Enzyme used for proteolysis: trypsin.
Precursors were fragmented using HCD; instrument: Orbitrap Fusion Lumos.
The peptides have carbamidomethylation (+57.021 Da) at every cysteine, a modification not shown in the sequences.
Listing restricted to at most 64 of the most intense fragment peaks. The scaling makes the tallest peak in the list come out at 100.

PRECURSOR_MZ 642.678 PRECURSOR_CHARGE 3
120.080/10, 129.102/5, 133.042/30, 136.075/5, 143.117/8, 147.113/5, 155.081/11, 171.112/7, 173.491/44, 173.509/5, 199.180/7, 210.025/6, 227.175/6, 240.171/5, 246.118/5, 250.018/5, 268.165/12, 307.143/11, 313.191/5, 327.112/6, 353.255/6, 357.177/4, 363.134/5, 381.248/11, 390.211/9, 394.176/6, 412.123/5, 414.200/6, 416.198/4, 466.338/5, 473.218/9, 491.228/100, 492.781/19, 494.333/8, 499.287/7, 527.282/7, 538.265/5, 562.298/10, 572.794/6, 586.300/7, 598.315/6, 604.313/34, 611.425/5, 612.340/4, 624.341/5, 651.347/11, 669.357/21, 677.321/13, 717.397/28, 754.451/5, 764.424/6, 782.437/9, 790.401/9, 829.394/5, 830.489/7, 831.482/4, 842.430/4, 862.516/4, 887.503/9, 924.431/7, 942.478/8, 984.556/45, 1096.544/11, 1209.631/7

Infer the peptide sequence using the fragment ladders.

In neutral form, the 3+ precursor at m/z 642.678 has a mass of 1925.012 Da.

The y series is read from the C-terminus and starts from water plus a proton (19.018):
y1 147.113: +128.095 = K
y2 307.143: +160.030 = C(+57.02)
y3 394.176: +87.033 = S
y4 491.228: +97.052 = P
y5 604.313: +113.085 = L/I
y6 717.397: +113.084 = L/I
y7 830.489: +113.092 = L/I
y8 887.503: +57.014 = G
y9 984.556: +97.053 = P
From the final y ion to the whole peptide (MH+): 941.46 = an unread stretch

Here is the b series, read from the N-terminus and starting from a proton (1.007):
b2 171.112: +170.105 = a mass that would fit A + V, or G + L/I
b ion 357.177: +186.065 = a mass that would fit W, or A + D, or E + G
b ion 414.200: +57.023 = G
b ion 527.282: +113.082 = L/I
b ion 598.315: +71.033 = A
b ion 669.357: +71.042 = A
b ion 782.437: +113.080 = L/I
b ion 942.478: +160.041 = C(+57.02)
b ion 1096.544: +154.066 = a mass that would fit G + P
b ion 1209.631: +113.087 = L/I

From these steps alone: <gap 170.105><gap 186.065>GLAALCPGLLLPSCK. L is written for L/I.

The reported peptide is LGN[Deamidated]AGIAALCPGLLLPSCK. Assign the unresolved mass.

170.105 = LG (calculated 170.106)
186.065 = N[Deamidated]A (calculated 186.064)
Total: 1925.011 Da calculated, 1925.012 Da from the precursor.

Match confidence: 95%
Matched peaks: 147.113: y(1), 307.143: y(2), 394.176: y(3), 491.228: y(4), 246.118: y(4)²⁺, 604.313: y(5), 717.397: y(6), 830.489: y(7), 887.503: y(8), 984.556: y(9), 492.781: y(9)²⁺, 572.794: y(10)²⁺, 171.112: b(2), 357.177: b(4), 414.200: b(5), 527.282: b(6), 598.315: b(7), 669.357: b(8), 782.437: b(9), 942.478: b(10), 1096.544: b(12), 1209.631: b(13), 129.102: y(1)-H2O, 473.218: y(4)-H2O, 586.300: y(5)-H2O, 651.347: b(8)-H2O, 764.424: b(9)-H2O, 143.117: a(2), 499.287: a(6), 754.451: a(9), 155.081: int PG, 199.180: int LL-CO, 227.175: int LL, 268.165: int PGL, 381.248: int PGLL, 416.198: int AALC, 494.333: int PGLLL, 133.042: imm(C(cam))